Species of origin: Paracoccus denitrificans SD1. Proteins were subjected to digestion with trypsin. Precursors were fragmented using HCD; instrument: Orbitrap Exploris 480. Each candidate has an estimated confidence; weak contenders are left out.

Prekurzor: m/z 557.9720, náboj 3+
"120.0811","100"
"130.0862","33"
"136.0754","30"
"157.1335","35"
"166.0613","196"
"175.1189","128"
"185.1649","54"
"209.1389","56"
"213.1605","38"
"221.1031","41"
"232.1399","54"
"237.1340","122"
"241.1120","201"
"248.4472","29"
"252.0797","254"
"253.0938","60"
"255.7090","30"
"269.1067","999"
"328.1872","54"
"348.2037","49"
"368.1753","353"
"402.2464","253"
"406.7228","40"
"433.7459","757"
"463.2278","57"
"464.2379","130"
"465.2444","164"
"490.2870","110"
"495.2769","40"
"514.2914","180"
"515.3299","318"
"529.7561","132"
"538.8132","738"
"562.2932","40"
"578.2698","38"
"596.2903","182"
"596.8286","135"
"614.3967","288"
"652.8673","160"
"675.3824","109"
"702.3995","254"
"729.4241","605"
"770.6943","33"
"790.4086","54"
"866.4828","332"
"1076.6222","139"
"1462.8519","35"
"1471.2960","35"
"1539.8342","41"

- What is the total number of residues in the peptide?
  A total of 15 residues.

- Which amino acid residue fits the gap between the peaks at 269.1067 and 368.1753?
  Here the gap is 99.0686, a match for valine (V) with its residue mass of 99.0684.

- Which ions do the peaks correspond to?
  - y1 +R, 175.1189
- y2 +G, 232.1399
- y4 +GI, 402.2464
- y5 +L, 515.3299
- y6 +V, 614.3967
- y7 +D, 729.4241
- y8 +H, 866.4828
- y8++, 433.7459
- y9++ +L, 490.2870
- y10 +P, 1076.6222
- y10++, 538.8132
- y12++ +LD, 652.8673
- y13++ +V, 702.3995
- y14+++ +H, 514.2914
- b2 +MH, 269.1067
- b3 +V, 368.1753
- b5 +LD, 596.2903
- b9++, 529.7561
- b5-H2O, 578.2698
- a2, 241.1120
- internal VL-CO, 185.1649
- internal HV-CO, 209.1389
- internal VL, 213.1605
- internal HV, 237.1340
- internal HD, 253.0938
- internal VLD, 328.1872
- internal PLH, 348.2037
- internal DPLH, 463.2278
- internal HVLD, 465.2444
- internal PLHDV, 562.2932
- internal PLHDVL, 675.3824

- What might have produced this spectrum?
  MHVLDPLHDVLGIGR (confident, 99%)